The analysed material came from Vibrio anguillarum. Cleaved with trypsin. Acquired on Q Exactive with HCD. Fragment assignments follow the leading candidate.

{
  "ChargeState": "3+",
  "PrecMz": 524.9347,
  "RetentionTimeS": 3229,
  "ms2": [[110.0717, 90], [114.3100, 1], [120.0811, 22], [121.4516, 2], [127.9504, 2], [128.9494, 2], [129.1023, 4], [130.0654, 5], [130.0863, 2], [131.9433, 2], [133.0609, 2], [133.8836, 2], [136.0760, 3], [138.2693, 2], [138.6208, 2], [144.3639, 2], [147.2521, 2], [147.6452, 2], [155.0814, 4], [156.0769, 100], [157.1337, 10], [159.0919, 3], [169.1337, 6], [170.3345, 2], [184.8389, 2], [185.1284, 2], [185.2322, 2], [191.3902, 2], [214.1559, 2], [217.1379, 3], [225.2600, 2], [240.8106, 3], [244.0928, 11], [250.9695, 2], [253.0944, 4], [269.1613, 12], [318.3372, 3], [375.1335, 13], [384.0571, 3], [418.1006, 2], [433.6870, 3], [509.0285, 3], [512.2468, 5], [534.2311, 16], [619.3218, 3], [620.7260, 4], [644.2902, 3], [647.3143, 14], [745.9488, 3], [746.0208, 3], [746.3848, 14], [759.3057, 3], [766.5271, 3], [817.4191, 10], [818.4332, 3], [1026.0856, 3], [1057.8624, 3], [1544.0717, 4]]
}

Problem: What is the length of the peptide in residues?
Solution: The peptide is 14 residues long.

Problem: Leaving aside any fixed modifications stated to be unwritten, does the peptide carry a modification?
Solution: Yes. The peptide carries the following: cyclisation to pyroglutamate on the N-terminus.

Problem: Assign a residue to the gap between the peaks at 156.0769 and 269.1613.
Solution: The gap amounts to 113.0844; the matching residue is leucine or isoleucine (L/I) at residue mass 113.0841.

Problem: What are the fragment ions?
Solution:
mz,ion
110.0717,imm H
155.0814,a2
156.0769,y1
157.1337,int AL-CO
185.1284,int AL
244.0928,int DQ
253.0944,int DH
269.1613,y2
375.1335,int MDQ
512.2468,y4
534.2311,b5
619.3218,a6
647.3143,b6
746.3848,b7
817.4191,b8

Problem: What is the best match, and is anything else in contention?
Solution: (pyro)-QAVDHLVALMDQLH
Assignment confidence: secure